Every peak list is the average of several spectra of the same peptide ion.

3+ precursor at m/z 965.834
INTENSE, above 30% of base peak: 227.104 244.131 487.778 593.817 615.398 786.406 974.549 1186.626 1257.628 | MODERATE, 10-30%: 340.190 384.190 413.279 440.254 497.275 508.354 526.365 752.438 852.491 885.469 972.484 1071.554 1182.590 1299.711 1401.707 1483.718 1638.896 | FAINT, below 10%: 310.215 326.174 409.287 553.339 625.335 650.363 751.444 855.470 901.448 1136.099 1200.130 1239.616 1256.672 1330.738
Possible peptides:
  SPAGAIQFEAVDAPEIIPDPFDPSKKR - 0.98
PTMs: none
Elemental formula: C131H203N33O41
Matched intensity: 68%
Protein: Catalase-peroxidase (katG, P13029)
Protein positions: 343-369
Matched peaks:
- int(PE), 227.10
- int(IPD), 326.17
- int(PEI), 340.19
- b5, 384.19
- y8(2+), 487.78
- b6, 497.28
- y10(2+), 593.82
- y5, 615.40
- b7, 625.34
- y11(2+), 650.36
- y15(2+), 855.47
- b9, 901.45
- b10, 972.48
- y8, 974.55
- b11, 1071.55
- y20(2+), 1136.10
- y10, 1186.63
- y21(2+), 1200.13
- b13-H2O, 1239.62
- y22(2+), 1256.67
- b13, 1257.63
- y11, 1299.71
- b15, 1483.72
- y14, 1638.90

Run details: The sample was sourced from Escherichia coli. The spectra were recorded with HCD fragmentation.